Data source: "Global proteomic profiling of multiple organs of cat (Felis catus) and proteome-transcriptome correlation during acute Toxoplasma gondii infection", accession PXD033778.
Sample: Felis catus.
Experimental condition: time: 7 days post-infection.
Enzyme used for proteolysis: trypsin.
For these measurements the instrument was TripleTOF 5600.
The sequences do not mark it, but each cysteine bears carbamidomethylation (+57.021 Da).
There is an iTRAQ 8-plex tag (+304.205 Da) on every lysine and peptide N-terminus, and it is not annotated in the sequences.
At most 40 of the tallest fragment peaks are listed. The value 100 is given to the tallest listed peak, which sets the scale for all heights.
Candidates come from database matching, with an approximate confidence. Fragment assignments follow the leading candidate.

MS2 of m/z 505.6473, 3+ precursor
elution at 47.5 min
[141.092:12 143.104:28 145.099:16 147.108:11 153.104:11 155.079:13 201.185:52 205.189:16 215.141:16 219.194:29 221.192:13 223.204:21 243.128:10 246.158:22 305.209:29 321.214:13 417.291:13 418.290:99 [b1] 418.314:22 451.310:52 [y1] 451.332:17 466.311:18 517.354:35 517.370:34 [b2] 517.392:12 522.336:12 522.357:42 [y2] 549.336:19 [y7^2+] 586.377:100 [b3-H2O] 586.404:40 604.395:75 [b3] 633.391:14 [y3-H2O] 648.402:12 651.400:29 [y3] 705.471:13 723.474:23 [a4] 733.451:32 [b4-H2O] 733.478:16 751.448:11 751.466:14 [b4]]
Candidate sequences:
- LVSFLEAK (secure)
Modifications: only the fixed ones; Calculated mass: 1513.9329 Da; Precursor mass error: -8.5 ppm; From protein: Huntingtin (HTT, A0ABI7ZN57); Location: 869-876; Species: Felis catus; Order taken from the database: none